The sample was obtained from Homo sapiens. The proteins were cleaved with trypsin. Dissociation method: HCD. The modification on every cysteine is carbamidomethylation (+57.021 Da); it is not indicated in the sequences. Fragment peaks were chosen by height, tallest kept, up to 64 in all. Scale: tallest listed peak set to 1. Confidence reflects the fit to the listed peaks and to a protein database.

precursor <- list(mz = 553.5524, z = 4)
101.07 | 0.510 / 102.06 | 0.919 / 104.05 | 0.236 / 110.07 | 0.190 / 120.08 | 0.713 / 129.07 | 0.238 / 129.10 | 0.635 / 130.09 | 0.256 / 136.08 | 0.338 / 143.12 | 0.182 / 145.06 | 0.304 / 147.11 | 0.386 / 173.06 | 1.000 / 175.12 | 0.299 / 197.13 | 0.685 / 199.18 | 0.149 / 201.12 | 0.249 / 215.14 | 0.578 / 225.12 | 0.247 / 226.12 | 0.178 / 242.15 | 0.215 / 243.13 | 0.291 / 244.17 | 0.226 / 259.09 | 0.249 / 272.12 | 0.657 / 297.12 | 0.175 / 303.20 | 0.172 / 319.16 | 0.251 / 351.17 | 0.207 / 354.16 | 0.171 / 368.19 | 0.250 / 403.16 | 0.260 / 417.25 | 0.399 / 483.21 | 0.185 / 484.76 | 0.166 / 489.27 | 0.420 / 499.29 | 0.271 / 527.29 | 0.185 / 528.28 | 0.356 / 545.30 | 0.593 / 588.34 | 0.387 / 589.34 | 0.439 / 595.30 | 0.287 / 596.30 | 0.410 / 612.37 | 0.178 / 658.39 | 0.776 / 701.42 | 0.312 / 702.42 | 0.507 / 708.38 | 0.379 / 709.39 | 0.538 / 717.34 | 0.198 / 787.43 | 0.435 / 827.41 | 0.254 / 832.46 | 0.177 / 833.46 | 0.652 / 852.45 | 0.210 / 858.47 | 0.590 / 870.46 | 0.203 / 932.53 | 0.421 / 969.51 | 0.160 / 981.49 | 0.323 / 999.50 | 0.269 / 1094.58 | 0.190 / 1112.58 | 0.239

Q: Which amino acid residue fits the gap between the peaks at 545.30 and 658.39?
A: The distance between the peaks is 113.09, which fits the residue mass of leucine or isoleucine (L/I), 113.08.

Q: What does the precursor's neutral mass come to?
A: (m/z − 1.00728) × 4 = 2210.180 Da.

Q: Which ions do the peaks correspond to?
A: {"147.11": "y1 +K", "303.20": "y3 +GV", "417.25": "y4 +N", "545.30": "y5 +Q", "658.39": "y6 +I", "787.43": "y7 +E", "858.47": "y8 +A", "243.13": "b2 +EI", "870.46": "b7", "999.50": "b8 +E", "1112.58": "b9 +L", "129.10": "y1-H2O", "130.09": "y1-NH3", "528.28": "y5-NH3", "969.51": "y9-NH3", "484.76": "y9-H2O++", "225.12": "b2-H2O", "354.16": "b3-H2O", "483.21": "b4-H2O", "852.45": "b7-H2O", "981.49": "b8-H2O", "1094.58": "b9-H2O", "102.06": "a1", "215.14": "a2", "499.29": "internal-ELKQ", "101.07": "imm. Q"}

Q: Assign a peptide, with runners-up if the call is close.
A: EIEELKQELIQAEIQNGVK (0.99)